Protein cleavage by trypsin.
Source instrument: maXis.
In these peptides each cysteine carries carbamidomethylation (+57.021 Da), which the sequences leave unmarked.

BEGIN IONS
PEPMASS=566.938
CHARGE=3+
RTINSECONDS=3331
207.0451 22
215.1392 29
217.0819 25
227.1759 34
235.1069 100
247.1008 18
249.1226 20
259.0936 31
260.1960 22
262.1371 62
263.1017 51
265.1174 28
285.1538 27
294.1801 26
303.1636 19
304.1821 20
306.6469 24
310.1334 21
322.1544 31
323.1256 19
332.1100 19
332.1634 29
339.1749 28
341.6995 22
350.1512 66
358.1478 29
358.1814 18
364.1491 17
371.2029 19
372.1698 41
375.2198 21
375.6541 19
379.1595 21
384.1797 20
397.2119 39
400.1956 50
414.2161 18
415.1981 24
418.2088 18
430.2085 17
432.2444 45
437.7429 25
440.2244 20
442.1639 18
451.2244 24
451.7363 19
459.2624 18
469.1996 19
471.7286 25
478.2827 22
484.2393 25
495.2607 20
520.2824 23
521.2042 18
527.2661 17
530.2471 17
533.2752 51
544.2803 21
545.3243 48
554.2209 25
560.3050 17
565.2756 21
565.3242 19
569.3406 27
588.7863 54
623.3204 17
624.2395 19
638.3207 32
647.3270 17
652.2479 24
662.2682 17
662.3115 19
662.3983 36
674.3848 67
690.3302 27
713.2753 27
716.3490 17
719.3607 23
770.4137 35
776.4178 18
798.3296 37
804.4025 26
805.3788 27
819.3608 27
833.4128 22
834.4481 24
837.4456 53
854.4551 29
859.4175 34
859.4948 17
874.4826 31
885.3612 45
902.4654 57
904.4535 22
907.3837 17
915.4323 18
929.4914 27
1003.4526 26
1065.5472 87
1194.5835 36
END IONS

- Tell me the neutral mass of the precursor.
  With 1.00728 as the proton mass, (m/z − 1.00728) × 3 = 1697.792 Da.

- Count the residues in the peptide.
  Residue count: 14.

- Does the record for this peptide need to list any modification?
  Nope.

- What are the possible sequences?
  DFLEEYGYHLAVDK
Estimated confidence: very high
Other contenders: none

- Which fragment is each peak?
  235.1069,a2
262.1371,y2
263.1017,b2
341.6995,y6++
358.1478,internal-GYH
358.1814,b3-H2O
414.2161,y7-H2O++
432.2444,y4
451.7363,y8++
533.2752,y9++
545.3243,y5
588.7863,y10-H2O++
662.3115,y11++
902.4654,y8
1065.5472,y9
1194.5835,y10

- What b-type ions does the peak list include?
  b2.

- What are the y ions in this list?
  y2, y4, y5, y6, y8, y9, y10 and y11.

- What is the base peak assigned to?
  m/z: 235.1069 | Ion: a2 | Description: the first 2 residues (DF), charge 1+, minus CO